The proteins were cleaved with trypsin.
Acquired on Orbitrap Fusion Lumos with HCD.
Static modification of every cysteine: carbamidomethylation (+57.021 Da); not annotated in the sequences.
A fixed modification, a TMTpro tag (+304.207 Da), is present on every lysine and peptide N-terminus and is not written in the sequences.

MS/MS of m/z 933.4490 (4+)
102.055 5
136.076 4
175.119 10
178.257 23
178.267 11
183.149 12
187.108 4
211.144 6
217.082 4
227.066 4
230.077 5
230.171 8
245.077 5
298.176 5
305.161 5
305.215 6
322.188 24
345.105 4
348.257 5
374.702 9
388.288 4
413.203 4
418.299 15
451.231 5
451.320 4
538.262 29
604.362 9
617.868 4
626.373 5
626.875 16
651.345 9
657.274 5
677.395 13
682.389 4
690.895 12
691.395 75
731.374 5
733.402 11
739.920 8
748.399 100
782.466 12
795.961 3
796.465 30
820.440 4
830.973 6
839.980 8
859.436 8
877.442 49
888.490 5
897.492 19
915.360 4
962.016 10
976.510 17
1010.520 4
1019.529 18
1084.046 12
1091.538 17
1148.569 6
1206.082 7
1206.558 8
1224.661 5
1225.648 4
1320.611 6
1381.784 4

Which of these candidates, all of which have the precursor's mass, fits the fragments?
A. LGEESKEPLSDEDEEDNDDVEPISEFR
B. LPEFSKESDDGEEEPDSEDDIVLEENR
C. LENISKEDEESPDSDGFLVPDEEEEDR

A fits best. Matched ions (b and y): 28 for A, 2 for B and 3 for C.

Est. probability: 99%
Ion assignments: [(102.06, "Imm-E"), (175.12, "y1"), (183.15, "int. PL-CO"), (211.14, "int. PL"), (217.08, "int. ES"), (227.07, "int. DE-H2O"), (230.08, "int. DN"), (245.08, "int. DE"), (298.18, "int. PLS"), (305.16, "y2-NH3"), (305.22, "whole tag"), (322.19, "y2"), (345.11, "int. DND"), (374.70, "y6(2+)"), (413.20, "int. PLSD"), (418.30, "b1"), (451.23, "y3"), (538.26, "y4"), (604.36, "b3"), (617.87, "b6-H2O(2+)"), (626.88, "b6(2+)"), (651.35, "y5"), (657.27, "int. PLSDED"), (682.39, "b7-H2O(2+)"), (691.40, "b7(2+)"), (731.37, "y6-NH3"), (733.40, "b4"), (739.92, "b8(2+)"), (748.40, "y6"), (796.47, "b9(2+)"), (820.44, "b5"), (830.97, "b10-H2O(2+)"), (839.98, "b10(2+)"), (859.44, "y7-H2O"), (877.44, "y7"), (888.49, "b11-H2O(2+)"), (897.49, "b11(2+)"), (962.02, "b12(2+)"), (976.51, "y8"), (1010.52, "b13-H2O(2+)"), (1019.53, "b13(2+)"), (1084.05, "b14(2+)"), (1091.54, "y9"), (1148.57, "b15(2+)"), (1206.08, "b16(2+)"), (1206.56, "y10"), (1320.61, "y11"), (1381.78, "b7")]